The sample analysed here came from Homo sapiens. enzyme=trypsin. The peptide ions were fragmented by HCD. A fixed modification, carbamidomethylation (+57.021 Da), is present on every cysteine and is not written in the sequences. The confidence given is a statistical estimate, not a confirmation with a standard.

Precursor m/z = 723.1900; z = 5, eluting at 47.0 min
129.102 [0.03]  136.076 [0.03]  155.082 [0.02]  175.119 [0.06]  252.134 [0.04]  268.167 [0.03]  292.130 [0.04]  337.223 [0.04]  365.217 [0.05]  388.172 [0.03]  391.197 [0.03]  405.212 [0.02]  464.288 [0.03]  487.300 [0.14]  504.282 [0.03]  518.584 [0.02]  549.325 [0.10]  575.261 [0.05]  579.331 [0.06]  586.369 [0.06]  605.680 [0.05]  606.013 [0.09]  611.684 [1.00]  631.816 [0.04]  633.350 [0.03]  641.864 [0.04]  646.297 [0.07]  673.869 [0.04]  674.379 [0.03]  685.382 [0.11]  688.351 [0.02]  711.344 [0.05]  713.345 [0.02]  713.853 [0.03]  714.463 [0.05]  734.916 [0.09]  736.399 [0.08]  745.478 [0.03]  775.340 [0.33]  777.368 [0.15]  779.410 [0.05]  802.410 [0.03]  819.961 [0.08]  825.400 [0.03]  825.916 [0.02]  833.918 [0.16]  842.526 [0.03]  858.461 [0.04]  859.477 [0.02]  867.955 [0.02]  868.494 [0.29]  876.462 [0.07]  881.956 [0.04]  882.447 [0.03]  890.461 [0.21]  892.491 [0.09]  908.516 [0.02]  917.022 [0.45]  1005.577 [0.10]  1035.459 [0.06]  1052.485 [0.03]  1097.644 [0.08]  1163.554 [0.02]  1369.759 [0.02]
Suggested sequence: GRM[Oxidation]DVAEPYKVYQLLPPGIVSGQPGTQKVPSKR (high)
PTMs: oxidation on M3
Formula: C161H263N45O47S
Monoisotopic mass: 3610.9294 Da
Error: -4.4 ppm
Intensity explained: 83%
Protein match: Interferon regulatory factor 9 (IRF9, Q00978)
Neutral mass: 3610.914 Da
Order not shown by the fragments: G1-V5, P8-Y9, G18-I19, G22-Q23, P24-T26, P30-K32
Interpreted peaks: {"136.076": "imm. Y", "155.082": "internal-PG", "175.119": "y_1", "252.134": "internal-PPG", "268.167": "internal-PGI", "292.130": "internal-YQ", "365.217": "internal-LPPG", "388.172": "b_7(2+)", "391.197": "internal-VYQ", "405.212": "internal-YQL", "464.288": "internal-PPGIV", "487.300": "y_4", "504.282": "internal-VYQL", "518.584": "b_13(3+)", "549.325": "y_10(2+)", "575.261": "b_5", "579.331": "y_17(3+)", "586.369": "y_5", "611.684": "y_18(3+)", "631.816": "b_11(2+)", "633.350": "y_12-NH3(2+)", "641.864": "y_12(2+)", "646.297": "b_6", "685.382": "y_13(2+)", "711.344": "b_7-CH4SO", "713.345": "b_12(2+)", "713.853": "b_12(2+) isotope", "714.463": "y_6", "734.916": "y_14(2+)", "775.340": "b_7", "777.368": "b_13(2+)", "779.410": "internal-PYKVYQ", "819.961": "y_16(2+)", "825.400": "b_14-NH3(2+)", "833.918": "b_14(2+)", "842.526": "y_7", "868.494": "y_17(2+)", "890.461": "b_15(2+)", "908.516": "y_18-NH3(2+)", "917.022": "y_18(2+)", "1035.459": "b_9", "1097.644": "y_10", "1163.554": "b_10", "1369.759": "y_13"}